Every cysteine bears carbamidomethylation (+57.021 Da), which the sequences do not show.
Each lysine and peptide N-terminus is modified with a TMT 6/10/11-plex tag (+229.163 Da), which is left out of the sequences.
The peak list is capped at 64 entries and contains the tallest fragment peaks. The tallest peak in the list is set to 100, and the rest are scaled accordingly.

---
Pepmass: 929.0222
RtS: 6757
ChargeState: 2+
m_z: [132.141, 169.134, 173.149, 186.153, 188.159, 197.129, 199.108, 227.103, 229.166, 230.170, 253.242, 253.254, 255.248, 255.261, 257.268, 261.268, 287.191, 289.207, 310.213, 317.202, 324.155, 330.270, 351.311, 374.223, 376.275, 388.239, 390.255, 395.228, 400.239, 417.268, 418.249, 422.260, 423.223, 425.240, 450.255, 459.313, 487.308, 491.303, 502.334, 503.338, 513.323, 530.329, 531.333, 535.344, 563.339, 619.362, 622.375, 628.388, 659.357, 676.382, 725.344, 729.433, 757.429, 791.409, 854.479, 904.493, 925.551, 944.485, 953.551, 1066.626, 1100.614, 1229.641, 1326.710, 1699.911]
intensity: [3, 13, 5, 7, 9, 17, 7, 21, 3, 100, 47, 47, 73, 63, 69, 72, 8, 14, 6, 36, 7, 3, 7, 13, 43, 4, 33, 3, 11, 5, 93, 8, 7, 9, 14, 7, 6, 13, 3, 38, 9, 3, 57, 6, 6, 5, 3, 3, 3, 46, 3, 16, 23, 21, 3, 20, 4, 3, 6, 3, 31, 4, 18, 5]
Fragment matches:
- y1 +K, 376.275
- y2 +D, 491.303
- y3 +Q, 619.362
- y4 +G, 676.382
- y5 +D, 791.409
- y6 +I, 904.493
- y8 +PV, 1100.614
- y10 +PE, 1326.710
- b1 +S, 317.202
- b2 +T, 418.249
- b3 +L, 531.333
- b4 +P, 628.388
- b5 +E, 757.429
- b6 +P, 854.479
- b7 +V, 953.551
- b8 +I, 1066.626
- y4-NH3, 659.357
- b2-H2O, 400.239
- b3-H2O, 513.323
- a1, 289.207
- a2, 390.255
- a3, 503.338
- a5, 729.433
- a7, 925.551
- PV-CO internal, 169.134
- PV internal, 197.129
- PE-CO internal, 199.108
- PE internal, 227.103
- PVI internal, 310.213
- PEP internal, 324.155
- PEPV internal, 423.223
- PVID internal, 425.240
- cleaved tag, 230.170
Call: STLPEPVIDGQDK
Reliability: 0.99
Modified residues: only the fixed ones; Monoisotopic mass: 1856.0297 Da; Precursor mass error: +0.1 ppm; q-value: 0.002; Protein match: Large ribosomal subunit protein bL12m (MGAL_10B083196, A0A8B6DAJ6); Residues: 39-51; Precursor neutral mass: 1856.030 Da; Termini: one end was not made by the enzyme

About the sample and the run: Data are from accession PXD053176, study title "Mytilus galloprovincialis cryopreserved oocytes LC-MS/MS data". organism=Mytilus galloprovincialis. The protease here was trypsin. The data come from LTQ Orbitrap Elite.